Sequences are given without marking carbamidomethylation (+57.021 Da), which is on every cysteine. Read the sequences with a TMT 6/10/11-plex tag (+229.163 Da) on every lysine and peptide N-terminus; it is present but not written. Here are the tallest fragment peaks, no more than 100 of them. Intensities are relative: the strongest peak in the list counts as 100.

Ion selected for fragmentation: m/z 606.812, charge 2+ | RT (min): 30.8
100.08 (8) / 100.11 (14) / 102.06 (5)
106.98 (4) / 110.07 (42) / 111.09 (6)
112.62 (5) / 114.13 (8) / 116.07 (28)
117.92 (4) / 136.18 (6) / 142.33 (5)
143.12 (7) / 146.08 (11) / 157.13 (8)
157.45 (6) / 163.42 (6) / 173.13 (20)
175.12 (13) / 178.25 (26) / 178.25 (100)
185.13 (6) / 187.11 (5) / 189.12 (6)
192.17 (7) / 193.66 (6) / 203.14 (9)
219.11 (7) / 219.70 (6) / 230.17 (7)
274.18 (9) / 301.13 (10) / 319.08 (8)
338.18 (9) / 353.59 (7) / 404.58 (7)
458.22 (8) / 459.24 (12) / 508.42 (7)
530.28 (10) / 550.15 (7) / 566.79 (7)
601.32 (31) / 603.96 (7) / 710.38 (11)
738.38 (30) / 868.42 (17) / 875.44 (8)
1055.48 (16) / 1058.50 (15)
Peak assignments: 110.07 (imm. H), 175.12 (y_1), 230.17 (cleaved tag), 338.18 (y_2), 458.22 (y_3-NH3), 459.24 (b_2), 530.28 (b_3), 601.32 (b_4), 710.38 (a_5), 738.38 (b_5), 868.42 (y_7), 875.44 (b_6)
Best hit: DNAAHHYR
Probability: 99%
Mods: only the fixed ones; Matched intensity: 31%; Bonds covered: 7 of 7; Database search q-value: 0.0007; From protein: Putative zinc-finger domain-containing protein (Dhaf_0765, B8FW43); Protein's organism: Desulfitobacterium hafniense; Residues the ladder does not order: none

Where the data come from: The sample originates from Desulfitobacterium hafniense DCB-2. Enzyme: trypsin. The spectra come from Orbitrap Fusion Lumos, and fragmentation was by HCD.